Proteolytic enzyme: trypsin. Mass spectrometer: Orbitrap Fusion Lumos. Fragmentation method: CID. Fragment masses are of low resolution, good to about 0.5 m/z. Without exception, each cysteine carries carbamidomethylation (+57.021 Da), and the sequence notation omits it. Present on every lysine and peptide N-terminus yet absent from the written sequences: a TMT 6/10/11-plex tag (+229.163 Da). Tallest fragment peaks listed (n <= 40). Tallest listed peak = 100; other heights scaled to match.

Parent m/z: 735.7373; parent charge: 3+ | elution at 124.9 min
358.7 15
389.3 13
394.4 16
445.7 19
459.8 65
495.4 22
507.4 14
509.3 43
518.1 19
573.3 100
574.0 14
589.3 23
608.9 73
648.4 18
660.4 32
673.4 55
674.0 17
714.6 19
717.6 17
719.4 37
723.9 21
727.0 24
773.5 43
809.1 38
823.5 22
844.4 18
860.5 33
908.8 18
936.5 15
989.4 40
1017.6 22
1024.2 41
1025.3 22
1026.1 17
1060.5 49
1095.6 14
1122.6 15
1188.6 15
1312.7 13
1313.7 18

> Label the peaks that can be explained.
b_6++ (573.3); b_7++ (608.9); b_4++ (459.8); b_8++ (673.4); y_10 (1060.5); b_10++ (773.5); b_5++ (509.3); y_9 (989.4); b_11++ (809.1); y_8 (860.5); y_6 (660.4); y_5 (589.3); b_5 (1017.6); y_9++ (495.4); b_12++ (844.4); b_13++ (908.8); b_3++ (394.4); y_11 (1188.6); b_2++ (358.7); y_3 (389.3)

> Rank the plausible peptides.
1) KEAMVQAEEAAAEITR	99%

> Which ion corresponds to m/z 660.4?
What appears at m/z 660.4 is y_6, namely the last 6 residues (AAEITR), charge 1+.

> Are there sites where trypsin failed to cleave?
1: after K1.

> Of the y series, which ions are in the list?
y3, y5, y6, y8, y9, y10 and y11.